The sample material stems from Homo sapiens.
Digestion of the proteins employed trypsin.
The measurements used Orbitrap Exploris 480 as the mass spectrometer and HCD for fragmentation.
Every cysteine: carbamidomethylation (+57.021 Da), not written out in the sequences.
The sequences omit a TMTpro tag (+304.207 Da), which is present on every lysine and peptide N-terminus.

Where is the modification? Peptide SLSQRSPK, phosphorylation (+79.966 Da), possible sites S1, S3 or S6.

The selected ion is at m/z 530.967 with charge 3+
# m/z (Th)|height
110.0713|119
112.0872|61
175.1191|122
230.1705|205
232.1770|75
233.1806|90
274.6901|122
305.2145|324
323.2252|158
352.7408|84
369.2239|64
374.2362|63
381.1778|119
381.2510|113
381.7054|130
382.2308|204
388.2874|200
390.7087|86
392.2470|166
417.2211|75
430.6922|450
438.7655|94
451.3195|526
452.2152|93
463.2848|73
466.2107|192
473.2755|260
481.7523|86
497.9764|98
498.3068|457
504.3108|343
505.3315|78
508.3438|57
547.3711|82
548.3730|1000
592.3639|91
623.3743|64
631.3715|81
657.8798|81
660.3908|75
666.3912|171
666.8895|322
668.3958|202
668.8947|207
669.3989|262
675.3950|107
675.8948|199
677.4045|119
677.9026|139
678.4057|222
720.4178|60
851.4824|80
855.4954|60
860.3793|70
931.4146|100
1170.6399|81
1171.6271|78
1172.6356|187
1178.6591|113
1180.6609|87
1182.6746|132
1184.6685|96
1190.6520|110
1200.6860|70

b5²⁺ at 438.7655, b3 at 592.3639 and b4 at 720.4178 can be explained by S6 but not by S3. Ion(s) b1 at 392.2470, b5²⁺ at 438.7655 and b3 at 592.3639: match for S6, no match for S1. The modification is assigned to S6: SLSQRS(ph)PK.

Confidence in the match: near certain
Peak annotations: 451.32 -> y1, 548.37 -> y2, 274.69 -> y2²⁺, 392.25 -> b1, 505.33 -> b2, 592.36 -> b3, 720.42 -> b4, 438.77 -> b5²⁺, 473.28 -> b6-H3PO4²⁺, 498.31 -> parent-H3PO4³⁺, 112.09 -> immonium R-NH3, 305.21 -> whole tag